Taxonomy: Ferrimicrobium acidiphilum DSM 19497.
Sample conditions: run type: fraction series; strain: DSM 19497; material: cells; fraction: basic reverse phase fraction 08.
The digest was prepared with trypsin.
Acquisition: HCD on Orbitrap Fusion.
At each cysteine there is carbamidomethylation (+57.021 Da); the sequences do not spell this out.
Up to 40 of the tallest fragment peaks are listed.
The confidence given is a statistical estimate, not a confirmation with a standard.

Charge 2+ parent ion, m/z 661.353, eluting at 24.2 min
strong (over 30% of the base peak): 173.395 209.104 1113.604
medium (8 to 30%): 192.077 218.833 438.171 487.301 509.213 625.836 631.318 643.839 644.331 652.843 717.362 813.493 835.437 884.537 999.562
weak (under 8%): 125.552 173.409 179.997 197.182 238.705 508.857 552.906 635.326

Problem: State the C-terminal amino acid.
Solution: Arginine, i.e. R.

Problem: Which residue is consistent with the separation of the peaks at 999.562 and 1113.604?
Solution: gap=114.042; residue=asparagine (N); residue mass=114.043

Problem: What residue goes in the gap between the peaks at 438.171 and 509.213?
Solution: A residue mass of 71.037, that of alanine (A), matches the observed gap of 71.042.

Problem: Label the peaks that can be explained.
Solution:
y5: 487.301
y8: 813.493
y9: 884.537
y10: 999.562
y11: 1113.604
y12²⁺: 625.836
b2: 209.104
b4: 438.171
b5: 509.213
prec-NH3²⁺: 652.843

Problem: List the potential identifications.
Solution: AHNDANVLALGAR (almost certain)